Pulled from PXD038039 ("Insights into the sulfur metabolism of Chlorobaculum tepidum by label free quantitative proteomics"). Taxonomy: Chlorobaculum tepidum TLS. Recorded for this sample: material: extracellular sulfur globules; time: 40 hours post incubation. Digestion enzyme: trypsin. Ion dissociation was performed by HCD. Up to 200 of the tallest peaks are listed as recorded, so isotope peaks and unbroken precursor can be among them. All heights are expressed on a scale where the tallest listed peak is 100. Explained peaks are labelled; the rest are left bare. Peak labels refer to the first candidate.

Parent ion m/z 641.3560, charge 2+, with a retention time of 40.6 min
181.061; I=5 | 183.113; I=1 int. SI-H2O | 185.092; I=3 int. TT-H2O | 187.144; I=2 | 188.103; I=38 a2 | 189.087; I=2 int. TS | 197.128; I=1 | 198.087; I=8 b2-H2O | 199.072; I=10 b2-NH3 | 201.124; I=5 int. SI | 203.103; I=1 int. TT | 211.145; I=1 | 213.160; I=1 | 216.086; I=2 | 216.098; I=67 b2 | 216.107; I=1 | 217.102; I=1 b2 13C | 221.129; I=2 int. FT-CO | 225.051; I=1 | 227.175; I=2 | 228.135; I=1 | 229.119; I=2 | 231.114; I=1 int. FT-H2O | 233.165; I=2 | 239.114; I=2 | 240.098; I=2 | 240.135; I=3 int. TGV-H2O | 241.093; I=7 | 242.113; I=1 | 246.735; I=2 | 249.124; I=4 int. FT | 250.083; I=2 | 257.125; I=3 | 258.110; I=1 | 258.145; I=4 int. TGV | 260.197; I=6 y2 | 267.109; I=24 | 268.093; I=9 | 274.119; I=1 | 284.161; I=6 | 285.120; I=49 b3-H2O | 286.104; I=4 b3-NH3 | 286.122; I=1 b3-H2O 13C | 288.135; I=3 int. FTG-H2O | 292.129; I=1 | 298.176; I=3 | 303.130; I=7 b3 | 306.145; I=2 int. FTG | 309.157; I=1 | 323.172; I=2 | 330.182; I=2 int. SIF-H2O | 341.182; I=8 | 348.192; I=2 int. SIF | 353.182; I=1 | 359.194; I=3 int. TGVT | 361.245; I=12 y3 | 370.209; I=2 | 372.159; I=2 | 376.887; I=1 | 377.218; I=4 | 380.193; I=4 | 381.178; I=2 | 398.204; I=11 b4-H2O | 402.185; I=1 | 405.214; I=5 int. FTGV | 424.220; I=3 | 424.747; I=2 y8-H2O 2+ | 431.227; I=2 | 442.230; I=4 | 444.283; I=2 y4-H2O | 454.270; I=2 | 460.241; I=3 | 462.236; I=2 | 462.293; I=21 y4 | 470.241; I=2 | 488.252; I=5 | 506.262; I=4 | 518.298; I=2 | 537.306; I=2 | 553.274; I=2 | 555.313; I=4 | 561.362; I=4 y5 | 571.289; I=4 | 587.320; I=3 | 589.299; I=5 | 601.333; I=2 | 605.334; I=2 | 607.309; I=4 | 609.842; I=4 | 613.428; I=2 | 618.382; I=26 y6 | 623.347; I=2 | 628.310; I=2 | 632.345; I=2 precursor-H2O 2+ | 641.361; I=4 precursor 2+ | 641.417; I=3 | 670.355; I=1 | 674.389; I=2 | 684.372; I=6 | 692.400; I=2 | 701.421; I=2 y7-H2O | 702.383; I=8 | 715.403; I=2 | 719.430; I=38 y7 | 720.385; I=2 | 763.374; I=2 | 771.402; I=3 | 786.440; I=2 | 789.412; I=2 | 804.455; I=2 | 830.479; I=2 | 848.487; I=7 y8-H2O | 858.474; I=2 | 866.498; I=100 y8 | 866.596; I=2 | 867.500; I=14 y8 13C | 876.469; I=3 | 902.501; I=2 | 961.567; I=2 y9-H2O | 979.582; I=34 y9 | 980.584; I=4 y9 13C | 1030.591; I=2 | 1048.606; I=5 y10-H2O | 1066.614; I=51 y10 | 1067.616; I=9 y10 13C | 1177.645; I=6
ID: NTSIFTGVTTIK (confidence 99%)
Modified residues: none
Chemical formula: C57H96N14O19
Error: -0.1 ppm
Share of listed intensity explained: 71%
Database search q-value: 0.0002
Observed mass: 1280.697 Da
Order not fixed by the main ion series: N1-T2, I11-K12